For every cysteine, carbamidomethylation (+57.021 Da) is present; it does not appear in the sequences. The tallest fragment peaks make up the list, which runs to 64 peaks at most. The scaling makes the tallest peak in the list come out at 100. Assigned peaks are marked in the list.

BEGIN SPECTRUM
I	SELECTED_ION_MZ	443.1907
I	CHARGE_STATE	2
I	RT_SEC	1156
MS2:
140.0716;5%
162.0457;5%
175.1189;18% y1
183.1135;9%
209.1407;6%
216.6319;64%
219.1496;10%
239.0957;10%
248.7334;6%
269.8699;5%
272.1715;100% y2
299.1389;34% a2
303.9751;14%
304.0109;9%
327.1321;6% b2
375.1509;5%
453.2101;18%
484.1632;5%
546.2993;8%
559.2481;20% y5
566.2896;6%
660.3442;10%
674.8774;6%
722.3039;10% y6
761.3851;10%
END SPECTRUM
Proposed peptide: YYGDDPR (strong)
Theoretical neutral mass: 884.3664 Da; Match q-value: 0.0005; From protein: Laminin subunit alpha-2 (LAMA2, F1MMT2); Species: Bos taurus

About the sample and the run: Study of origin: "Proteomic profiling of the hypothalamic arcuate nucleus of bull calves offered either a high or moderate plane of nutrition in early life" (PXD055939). Species sampled: Bos taurus. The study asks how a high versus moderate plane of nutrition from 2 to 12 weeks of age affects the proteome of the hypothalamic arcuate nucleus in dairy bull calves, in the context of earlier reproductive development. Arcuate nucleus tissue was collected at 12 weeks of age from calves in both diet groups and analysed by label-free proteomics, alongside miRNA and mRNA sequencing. Sample details: material: hypothalamic arcuate nucleus. Digestion of the proteins employed trypsin. Spectra were recorded on Q Exactive HF using HCD fragmentation.